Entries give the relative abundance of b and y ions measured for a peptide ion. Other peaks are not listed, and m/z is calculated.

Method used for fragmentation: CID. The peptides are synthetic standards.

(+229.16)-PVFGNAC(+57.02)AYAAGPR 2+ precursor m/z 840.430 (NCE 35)
272.17  2 y_2, 327.22  2 b_1, 329.19  6 y_3, 400.23  4 y_4, 426.29  48 b_2
471.27  7 y_5, 573.36  40 b_3, 630.38  18 b_4, 634.33  13 y_6, 705.37  13 y_7
744.42  31 b_5, 815.46  22 b_6, 865.40  23 y_8, 936.44  29 y_9, 975.49  14 b_7
1046.53  37 b_8, 1050.48  23 y_10, 1107.50  94 y_11, 1209.59  23 b_9, 1254.57  100 y_12
1280.63  28 b_10, 1351.67  31 b_11, 1353.64  16 y_13, 1408.69  18 b_12, 1505.74  10 b_13

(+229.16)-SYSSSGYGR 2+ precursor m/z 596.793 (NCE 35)
175.12  9 y_1, 232.14  4 y_2, 270.13  1 y_5^2, 317.20  31 b_1, 357.16  2 y_7^2
395.20  5 y_3, 452.23  21 y_4, 480.27  24 b_2, 539.26  25 y_5, 567.30  35 b_3
626.29  29 y_6, 654.33  25 b_4, 713.32  47 y_7, 741.36  30 b_5, 798.38  100 b_6
876.38  59 y_8, 961.45  77 b_7, 1018.47  60 b_8

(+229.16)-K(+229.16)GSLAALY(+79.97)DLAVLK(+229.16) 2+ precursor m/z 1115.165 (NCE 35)
376.28  100 y_1, 489.36  50 y_2, 550.37  7 b_7^2, 587.43  40 b_1, 588.43  34 y_3
622.35  8 y_8^2, 644.45  10 b_2, 657.87  2 y_9^2, 659.47  19 y_4, 671.88  9 b_8^2
693.39  4 y_10^2, 729.39  29 b_9^2, 731.48  22 b_3, 749.93  1 y_11^2, 772.55  69 y_5
785.94  21 b_10^2, 793.44  7 y_12^2, 821.45  39 b_11^2, 844.57  37 b_4, 870.99  28 b_12^2
887.58  65 y_6, 915.60  65 b_5, 927.53  34 b_13^2, 986.64  50 b_6, 1099.72  96 b_7
1130.61  18 y_7, 1243.69  23 y_8, 1314.73  31 y_9, 1342.75  23 b_8, 1385.76  43 y_10
1457.78  63 b_9, 1498.85  19 y_11, 1570.86  10 b_10, 1585.88  5 y_12, 1641.90  16 b_11
1642.90  28 y_13, 1740.97  36 b_12, 1854.05  22 b_13

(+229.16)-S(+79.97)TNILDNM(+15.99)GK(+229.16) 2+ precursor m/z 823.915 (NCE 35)
376.28  6 y_1, 397.17  9 b_1, 433.30  10 y_2, 498.22  1 b_2, 580.33  5 y_3
612.26  8 b_3, 625.83  1 y_9^2, 694.38  100 y_4, 725.34  32 b_4, 809.40  18 y_5
838.43  16 b_5, 922.49  26 y_6, 953.45  80 b_6, 1035.57  8 y_7, 1067.50  5 b_7
1149.61  8 y_8, 1214.53  3 b_8, 1250.66  15 y_9, 1271.55  2 b_9

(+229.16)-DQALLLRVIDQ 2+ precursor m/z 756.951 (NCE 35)
345.20  6 b_1, 473.26  2 b_2, 474.26  1 y_4, 520.83  7 y_9^2, 544.29  3 b_3
569.86  5 b_8^2, 626.40  8 b_9^2, 630.36  2 y_5, 657.38  5 b_4, 683.92  100 b_10^2
770.46  4 b_5, 856.53  1 y_7, 883.55  2 b_6, 1040.65  1 y_9, 1168.70  1 y_10

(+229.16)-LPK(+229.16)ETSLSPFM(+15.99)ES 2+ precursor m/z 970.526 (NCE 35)
343.25  19 b_1, 382.13  6 y_3, 529.20  3 y_4, 557.85  6 b_6^2, 614.39  14 b_7^2
626.25  47 y_5, 657.91  45 b_8^2, 706.43  2 b_9^2, 713.28  22 y_6, 779.97  51 b_10^2
797.56  6 b_3, 799.40  15 y_12^2, 826.37  3 y_7, 853.48  52 b_11^2, 913.40  3 y_8
918.00  56 b_12^2, 926.61  19 b_4, 1014.44  5 y_9, 1027.66  10 b_5, 1114.69  10 b_6
1143.49  1 y_10, 1227.77  49 b_7, 1314.80  100 b_8, 1558.92  4 b_10, 1597.80  34 y_12

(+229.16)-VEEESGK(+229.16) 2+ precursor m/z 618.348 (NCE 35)
329.24  22 b_1, 376.28  11 y_1, 433.30  16 y_2, 458.28  34 b_2, 520.33  45 y_3
587.32  100 b_3, 649.37  32 y_4, 716.37  33 b_4, 778.41  35 y_5, 803.40  11 b_5
860.42  7 b_6, 907.46  50 y_6

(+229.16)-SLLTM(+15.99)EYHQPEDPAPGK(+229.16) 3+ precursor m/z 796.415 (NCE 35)
265.68  3 y_3^2, 301.20  2 y_4^2, 376.28  7 y_1, 430.29  5 b_2, 433.30  2 y_2
520.28  6 y_8^2, 530.35  35 y_3, 543.37  3 b_3, 584.31  2 y_9^2, 601.39  4 y_4
610.81  24 b_8^2, 644.42  3 b_4, 652.84  6 y_10^2, 674.84  100 b_9^2, 698.44  96 y_5
723.37  3 b_10^2, 734.38  11 y_11^2, 787.89  4 b_11^2, 813.47  34 y_6, 845.40  95 b_12^2
893.93  1 b_13^2, 920.50  15 b_6, 922.94  2 y_14^2, 929.45  12 b_14^2, 942.51  2 y_7
979.48  1 y_15^2, 1006.49  1 b_16^2, 1036.02  1 y_16^2, 1039.56  64 y_8, 1083.56  16 b_7
1167.62  1 y_9, 1220.62  7 b_8, 1348.68  4 b_9

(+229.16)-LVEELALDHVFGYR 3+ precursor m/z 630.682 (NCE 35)
321.17  2 y_5^2, 338.18  3 y_2, 343.25  5 b_1, 389.70  29 y_6^2, 395.20  17 y_3
442.32  11 b_2, 447.22  12 y_7^2, 503.76  13 y_8^2, 539.28  15 y_9^2, 542.27  100 y_4
571.37  17 b_3, 595.82  23 y_10^2, 641.34  52 y_5, 660.34  9 y_11^2, 674.89  40 b_10^2
700.41  65 b_4, 724.86  2 y_12^2, 748.42  15 b_11^2, 774.40  3 y_13^2, 776.93  13 b_12^2
778.40  43 y_6, 813.49  38 b_5, 858.46  9 b_13^2, 884.53  51 b_6, 893.43  39 y_7
997.61  16 b_7, 1006.51  15 y_8, 1077.55  8 y_9, 1112.64  42 b_8, 1190.63  1 y_10

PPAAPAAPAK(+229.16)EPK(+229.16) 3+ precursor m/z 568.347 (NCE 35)
195.11  3 b_2, 266.15  10 b_3, 337.19  27 b_4, 376.28  4 y_1, 434.24  1 b_5
473.33  23 y_2, 480.32  17 y_4^2, 505.28  2 b_6, 515.84  4 y_5^2, 551.33  4 b_10^2
564.36  5 y_6^2, 576.31  4 b_7, 599.88  12 y_7^2, 602.37  3 y_3, 615.86  6 b_11^2
635.40  7 y_8^2, 683.93  100 y_9^2, 719.45  29 y_10^2, 754.96  31 y_11^2, 803.49  25 y_12^2
1127.72  2 y_6